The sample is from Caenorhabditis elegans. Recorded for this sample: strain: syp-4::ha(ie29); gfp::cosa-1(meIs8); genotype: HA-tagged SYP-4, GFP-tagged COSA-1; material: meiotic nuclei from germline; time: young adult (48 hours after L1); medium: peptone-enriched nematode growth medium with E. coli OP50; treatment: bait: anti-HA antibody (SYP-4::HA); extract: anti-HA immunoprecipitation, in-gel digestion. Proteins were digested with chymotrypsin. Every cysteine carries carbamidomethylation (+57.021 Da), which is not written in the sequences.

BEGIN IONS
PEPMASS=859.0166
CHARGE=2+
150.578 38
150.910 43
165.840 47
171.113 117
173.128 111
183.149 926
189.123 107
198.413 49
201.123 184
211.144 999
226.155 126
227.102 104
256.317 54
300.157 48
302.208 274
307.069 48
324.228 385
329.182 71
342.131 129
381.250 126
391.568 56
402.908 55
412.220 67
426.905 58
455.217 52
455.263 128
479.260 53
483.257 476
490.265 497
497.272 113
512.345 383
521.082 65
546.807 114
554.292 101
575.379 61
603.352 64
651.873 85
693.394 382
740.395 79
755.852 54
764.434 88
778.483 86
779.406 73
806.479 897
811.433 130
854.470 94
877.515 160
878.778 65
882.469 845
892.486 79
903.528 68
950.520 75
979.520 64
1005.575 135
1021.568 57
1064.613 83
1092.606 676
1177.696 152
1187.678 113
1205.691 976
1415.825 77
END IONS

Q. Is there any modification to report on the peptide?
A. No reportable modification.

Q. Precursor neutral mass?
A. 1716.019 Da = 2 × (m/z − 1.00728).

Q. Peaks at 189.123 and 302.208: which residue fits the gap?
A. The residue mass of leucine or isoleucine (L/I) is 113.084, which matches the gap of 113.085.

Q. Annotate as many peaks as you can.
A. 189.123 = y2; 302.208 = y3; 512.345 = y5; 201.123 = b2; 329.182 = b4; 497.272 = b6; 740.395 = b8; 811.433 = b9; 882.469 = b10; 979.520 = b11; 490.265 = b11^2+; 1092.606 = b12; 546.807 = b12^2+; 1205.691 = b13; 603.352 = b13^2+; 651.873 = b14^2+; 1415.825 = b15; 171.113 = y2-18; 479.260 = b6-18; 1187.678 = b13-18; 173.128 = a2; 854.470 = a10; 1064.613 = a12; 1177.696 = a13; 183.149 = internal PI-28; 211.144 = internal PI; 226.155 = internal PK; 324.228 = internal PIL; 381.250 = internal PIIG; 412.220 = internal APKD; 483.257 = internal PKDAA

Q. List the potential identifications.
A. SLGAAPKDAAPILPIIGL
Conf.: high

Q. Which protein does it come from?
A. CDK5RAP3 protein homolog (cdkr-3, Q9U2Y2), residues 213 to 230.

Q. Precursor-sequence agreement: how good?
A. The m/z calculates to 859.0166, so the error is +0.1 ppm.